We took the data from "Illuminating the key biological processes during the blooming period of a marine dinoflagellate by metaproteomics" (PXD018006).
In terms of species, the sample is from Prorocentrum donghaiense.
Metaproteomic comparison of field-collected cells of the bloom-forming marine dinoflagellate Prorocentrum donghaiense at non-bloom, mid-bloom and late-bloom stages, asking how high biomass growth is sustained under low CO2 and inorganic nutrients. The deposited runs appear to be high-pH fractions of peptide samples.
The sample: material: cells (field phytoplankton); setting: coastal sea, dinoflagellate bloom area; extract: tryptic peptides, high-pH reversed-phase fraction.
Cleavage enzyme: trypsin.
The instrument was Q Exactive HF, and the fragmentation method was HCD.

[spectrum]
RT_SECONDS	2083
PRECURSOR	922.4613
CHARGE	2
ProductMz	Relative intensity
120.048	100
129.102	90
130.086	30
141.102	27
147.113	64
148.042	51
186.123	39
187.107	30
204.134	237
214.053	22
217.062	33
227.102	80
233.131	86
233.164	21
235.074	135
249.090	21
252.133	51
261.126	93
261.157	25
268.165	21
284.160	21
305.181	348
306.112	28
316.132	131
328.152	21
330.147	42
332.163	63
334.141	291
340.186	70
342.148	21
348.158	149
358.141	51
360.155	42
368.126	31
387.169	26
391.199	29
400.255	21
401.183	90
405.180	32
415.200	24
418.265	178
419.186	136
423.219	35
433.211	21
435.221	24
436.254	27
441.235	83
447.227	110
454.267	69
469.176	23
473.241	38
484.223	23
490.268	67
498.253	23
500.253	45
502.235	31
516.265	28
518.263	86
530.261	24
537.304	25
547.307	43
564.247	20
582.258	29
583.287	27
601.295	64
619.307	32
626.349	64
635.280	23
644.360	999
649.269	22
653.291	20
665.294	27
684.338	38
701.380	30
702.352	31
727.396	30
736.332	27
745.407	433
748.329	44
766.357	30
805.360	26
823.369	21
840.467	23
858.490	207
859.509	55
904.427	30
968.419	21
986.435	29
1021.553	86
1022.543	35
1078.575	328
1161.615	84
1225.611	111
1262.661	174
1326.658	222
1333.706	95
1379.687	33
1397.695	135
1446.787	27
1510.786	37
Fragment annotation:
- y1 +K, 147.113
- y2 +G, 204.134
- y3 +T, 305.181
- y4 +I, 418.265
- y5 +E, 547.307
- y6 +P, 644.360
- y7 +T, 745.407
- y8 +I, 858.490
- y9 +Y, 1021.553
- y10 +G, 1078.575
- y11 +M(ox), 1225.611
- y12 +T, 1326.658
- y13 +A, 1397.695
- y14 +L, 1510.786
- b2 +VS, 187.107
- b3 +M(ox), 334.141
- b4 +L, 447.227
- b5 +A, 518.263
- b6 +T, 619.307
- b8 +M(ox)G, 823.369
- b9 +Y, 986.435
- y1-H2O, 129.102
- y1-NH3, 130.086
- y2-H2O, 186.123
- y4-H2O, 400.255
- y6-H2O, 626.349
- y7-H2O, 727.396
- y11-CH4SO, 1161.615
- y12-CH4SO, 1262.661
- y13-CH4SO, 1333.706
- y13-H2O, 1379.687
- y14-CH4SO, 1446.787
- b3-H2O, 316.132
- b5-CH4SO, 454.267
- b5-H2O, 500.253
- b6-H2O, 601.295
- b7-CH4SO, 702.352
- b7-H2O, 748.329
- b8-H2O, 805.360
- b9-H2O, 968.419
- a5, 490.268
- int SM(ox)-H2O, 217.062
- int PE, 227.102
- int M(ox)L-CO, 233.131
- int SM(ox), 235.074
- int TM(ox), 249.090
- int M(ox)L, 261.126
- int TM(ox)G, 306.112
- int TPE, 328.152
- int SM(ox)L-H2O, 330.147
- int M(ox)LA, 332.163
- int PEI, 340.186
- int SM(ox)L, 348.158
- int M(ox)GY, 368.126
- int M(ox)LAT, 433.211
- int GYIT, 435.221
- int ITPE, 441.235
- int TM(ox)GY, 469.176
- int PEITG, 498.253
Peptide: VSM(ox)LATM(ox)GYITPEITGK
Confidence: 0.60
Alternative assignments: VSM(ox)LATM(ox)GYITPELTGK (prob. 0.40)
These differ only by I and L, which have the same mass.
Neutral mass: 1842.908 Da